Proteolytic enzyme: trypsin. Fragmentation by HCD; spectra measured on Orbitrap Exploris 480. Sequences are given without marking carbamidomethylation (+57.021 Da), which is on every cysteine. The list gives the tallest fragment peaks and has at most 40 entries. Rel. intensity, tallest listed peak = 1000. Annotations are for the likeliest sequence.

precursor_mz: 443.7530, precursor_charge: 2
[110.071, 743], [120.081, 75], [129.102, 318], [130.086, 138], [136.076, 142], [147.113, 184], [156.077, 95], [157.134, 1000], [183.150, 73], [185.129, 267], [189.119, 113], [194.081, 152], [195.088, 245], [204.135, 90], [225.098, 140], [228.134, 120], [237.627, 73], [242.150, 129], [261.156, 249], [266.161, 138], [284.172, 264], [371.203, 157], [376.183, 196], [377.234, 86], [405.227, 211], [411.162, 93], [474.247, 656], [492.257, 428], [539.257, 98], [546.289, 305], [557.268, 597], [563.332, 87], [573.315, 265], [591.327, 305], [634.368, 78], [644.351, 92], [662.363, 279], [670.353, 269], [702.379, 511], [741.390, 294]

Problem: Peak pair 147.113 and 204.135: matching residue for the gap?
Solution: Gap: 57.022 | Match: glycine (G) | Residue mass: 57.021

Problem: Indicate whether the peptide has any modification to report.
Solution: No modifications to list.

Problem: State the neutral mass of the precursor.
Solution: 885.491 Da, from (m/z − 1.00728) × 2.

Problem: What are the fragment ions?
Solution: y(1)-H2O (129.102), y(1)-NH3 (130.086), y(1) (147.113), a(2) (157.134), b(2) (185.129), y(2) (204.135), int. GVA (228.134), b(3) (242.150), y(3) (261.156), y(4) (376.183), y(6) (546.289), y(8) (702.379)

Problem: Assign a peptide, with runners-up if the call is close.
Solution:
1. ALGVAVDGGK 99%
Likely also present: HGPISVAIDASHK [z=3] - b(2) (195.088), y(2) (284.172), y(3) (371.203), b(4) (405.227), b(5) (492.257), y(5) (557.268), b(6) (591.327), b(7) (662.363), y(6) (670.353), y(7) (741.390)